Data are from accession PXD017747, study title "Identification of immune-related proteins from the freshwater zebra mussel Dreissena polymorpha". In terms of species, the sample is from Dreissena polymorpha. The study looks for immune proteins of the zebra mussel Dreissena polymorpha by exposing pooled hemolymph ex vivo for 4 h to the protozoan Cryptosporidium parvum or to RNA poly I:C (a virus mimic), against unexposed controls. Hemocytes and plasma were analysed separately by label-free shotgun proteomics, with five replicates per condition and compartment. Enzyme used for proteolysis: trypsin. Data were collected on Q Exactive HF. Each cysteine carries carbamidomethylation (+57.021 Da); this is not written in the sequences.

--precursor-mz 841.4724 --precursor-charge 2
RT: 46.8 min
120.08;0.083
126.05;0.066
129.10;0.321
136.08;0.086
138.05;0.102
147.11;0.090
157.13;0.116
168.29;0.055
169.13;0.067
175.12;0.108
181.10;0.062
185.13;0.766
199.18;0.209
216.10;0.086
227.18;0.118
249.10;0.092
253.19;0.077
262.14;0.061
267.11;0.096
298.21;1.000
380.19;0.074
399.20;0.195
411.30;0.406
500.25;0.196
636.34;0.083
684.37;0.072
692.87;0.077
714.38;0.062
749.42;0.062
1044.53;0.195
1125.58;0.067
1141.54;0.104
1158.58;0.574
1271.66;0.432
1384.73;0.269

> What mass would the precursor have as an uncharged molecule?
M = (m/z − 1.00728) × 2 = 1680.930 Da.

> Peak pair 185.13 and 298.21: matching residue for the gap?
Gap: 113.08 | Match: leucine or isoleucine (L/I) | Residue mass: 113.08

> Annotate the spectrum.
147.11: y1 +K, 262.14: y2 +D, 399.20: y3 +H, 500.25: y4 +T, 714.38: y6 +TL, 1044.53: y9 +SDK, 1158.58: y10 +N, 1271.66: y11 +L, 636.34: y11 2+, 1384.73: y12 +L, 692.87: y12 2+, 749.42: y13 2+ +L, 185.13: b2 +AL, 298.21: b3 +L, 411.30: b4 +L, 129.10: y1-H2O, 1141.54: y10-NH3, 157.13: a2, 199.18: internal LL-CO, 227.18: internal LL

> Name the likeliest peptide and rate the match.
1. ALLLLNSDKTLTHDK	strong, 90%

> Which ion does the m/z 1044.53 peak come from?
The ion at m/z 1044.53 is y9, corresponding to the last 9 residues (SDKTLTHDK), charge 1+.